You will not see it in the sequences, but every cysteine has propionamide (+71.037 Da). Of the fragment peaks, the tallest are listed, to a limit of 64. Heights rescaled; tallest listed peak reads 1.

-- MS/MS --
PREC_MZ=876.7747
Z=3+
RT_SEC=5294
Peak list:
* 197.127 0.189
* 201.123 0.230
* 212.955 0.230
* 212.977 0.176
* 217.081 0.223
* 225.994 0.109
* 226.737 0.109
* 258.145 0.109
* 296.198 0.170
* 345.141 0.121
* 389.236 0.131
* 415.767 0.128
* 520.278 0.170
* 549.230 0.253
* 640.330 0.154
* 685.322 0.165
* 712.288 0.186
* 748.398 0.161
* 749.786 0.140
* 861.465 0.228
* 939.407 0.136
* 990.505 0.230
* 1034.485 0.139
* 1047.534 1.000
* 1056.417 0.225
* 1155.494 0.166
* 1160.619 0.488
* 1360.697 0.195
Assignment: SEFNAYSQEVITVLGEIDLMLEK, very high
Calculated mass: 2627.3040 Da; Explained intensity: 66%; Backbone bonds with an ion: 12 of 22; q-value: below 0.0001; Protein match: Aldehyde dehydrogenase (ALDH3A2, A0A3Q1LV44); Protein's organism: Bos taurus; Order not fixed by the main ion series: S1-E2, F3-A5, S7-E9, I11-V13, D18-L19, L21-K23
Peak annotations: 201.123 int(TV) | 217.081 b2 | 258.145 y2-H2O | 345.141 int(SQE) | 389.236 y3 | 520.278 y4 | 549.230 b5 | 712.288 b6 | 748.398 y6 | 861.465 y7 | 990.505 y8 | 1047.534 y9 | 1056.417 b9 | 1155.494 b10 | 1160.619 y10

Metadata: This one is from Bos taurus. Recorded for this sample: strain: German Holstein; material: kidney cortex and medulla; medium: total mixed ration, 15% crude protein. For digestion, trypsin was used. The spectra were recorded on Q Exactive HF.